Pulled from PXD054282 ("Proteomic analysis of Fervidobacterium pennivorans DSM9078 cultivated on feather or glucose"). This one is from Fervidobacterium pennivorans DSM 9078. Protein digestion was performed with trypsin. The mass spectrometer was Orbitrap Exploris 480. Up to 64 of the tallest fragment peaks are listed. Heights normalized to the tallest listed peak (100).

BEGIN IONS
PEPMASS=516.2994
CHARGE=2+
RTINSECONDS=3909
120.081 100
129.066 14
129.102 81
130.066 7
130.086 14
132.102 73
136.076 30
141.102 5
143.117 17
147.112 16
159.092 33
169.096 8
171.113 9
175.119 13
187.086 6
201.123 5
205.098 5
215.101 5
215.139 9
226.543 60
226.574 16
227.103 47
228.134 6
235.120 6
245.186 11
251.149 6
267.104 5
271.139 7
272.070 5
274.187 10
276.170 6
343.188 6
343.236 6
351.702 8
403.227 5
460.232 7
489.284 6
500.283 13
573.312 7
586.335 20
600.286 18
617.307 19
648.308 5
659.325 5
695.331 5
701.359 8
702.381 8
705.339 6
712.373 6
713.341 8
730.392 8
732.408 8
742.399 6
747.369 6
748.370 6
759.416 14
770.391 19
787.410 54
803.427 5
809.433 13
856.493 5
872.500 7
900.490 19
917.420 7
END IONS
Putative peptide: KLTC(cam)NLGIL (confidence 0.98)
Molecular formula: C45H82N12O13S
Precursor mass error: -0.2 ppm
Matched intensity: 25%
Backbone bonds with an ion: 5 of 8
Protein: Dipeptidase, putative (Ferpe_1227, H9UCS2)
Taxon: Fervidobacterium pennivorans
Stretches of unproven order: K1-T3, C4-N5
Assigned peaks: 132.102: y1; 245.186: y2; 343.236: b3; 617.307: b5; 730.392: b6; 787.410: b7; 900.490: b8; 600.286: b5-NH3; 770.391: b7-NH3; 759.416: a7; 872.500: a8